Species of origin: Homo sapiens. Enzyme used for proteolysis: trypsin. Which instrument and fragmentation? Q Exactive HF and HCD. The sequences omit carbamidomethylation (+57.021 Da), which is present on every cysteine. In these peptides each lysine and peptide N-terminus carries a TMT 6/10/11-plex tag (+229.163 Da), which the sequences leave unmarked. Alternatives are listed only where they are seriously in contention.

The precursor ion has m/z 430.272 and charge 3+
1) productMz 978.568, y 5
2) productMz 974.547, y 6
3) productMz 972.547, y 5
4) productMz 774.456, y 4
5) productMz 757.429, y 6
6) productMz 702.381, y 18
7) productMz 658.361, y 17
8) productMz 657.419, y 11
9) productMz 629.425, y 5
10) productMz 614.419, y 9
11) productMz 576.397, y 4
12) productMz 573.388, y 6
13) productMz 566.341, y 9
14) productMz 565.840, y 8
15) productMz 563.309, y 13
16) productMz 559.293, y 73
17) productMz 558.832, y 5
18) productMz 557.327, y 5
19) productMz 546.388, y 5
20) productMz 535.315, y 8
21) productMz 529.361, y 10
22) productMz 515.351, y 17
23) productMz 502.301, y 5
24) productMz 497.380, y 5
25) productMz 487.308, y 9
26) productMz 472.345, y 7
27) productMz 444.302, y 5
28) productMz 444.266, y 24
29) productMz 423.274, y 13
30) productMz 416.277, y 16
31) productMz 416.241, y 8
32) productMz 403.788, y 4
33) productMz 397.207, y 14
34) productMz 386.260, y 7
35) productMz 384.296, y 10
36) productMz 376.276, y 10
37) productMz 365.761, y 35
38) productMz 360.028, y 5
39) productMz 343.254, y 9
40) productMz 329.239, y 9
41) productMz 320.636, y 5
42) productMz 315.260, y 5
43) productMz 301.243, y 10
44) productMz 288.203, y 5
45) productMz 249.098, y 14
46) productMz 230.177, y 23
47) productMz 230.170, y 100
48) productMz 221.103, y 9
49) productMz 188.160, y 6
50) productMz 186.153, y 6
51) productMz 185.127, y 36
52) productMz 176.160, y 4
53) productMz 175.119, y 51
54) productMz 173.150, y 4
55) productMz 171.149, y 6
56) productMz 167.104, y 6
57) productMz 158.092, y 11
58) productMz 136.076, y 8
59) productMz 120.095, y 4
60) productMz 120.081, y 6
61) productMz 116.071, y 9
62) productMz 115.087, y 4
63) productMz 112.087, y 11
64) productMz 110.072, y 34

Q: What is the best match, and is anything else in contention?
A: {"VDDVVKR": 0.99}

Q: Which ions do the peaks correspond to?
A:
imm R-NH3	112.087
y1-NH3	158.092
y1	175.119
tag ion	230.170
a1	301.243
b1	329.239
y4++	365.761
y5++	423.274
b2	444.266
y2-NH3	515.351
b3	559.293
y3-NH3	614.419
b4	658.361
b5	757.429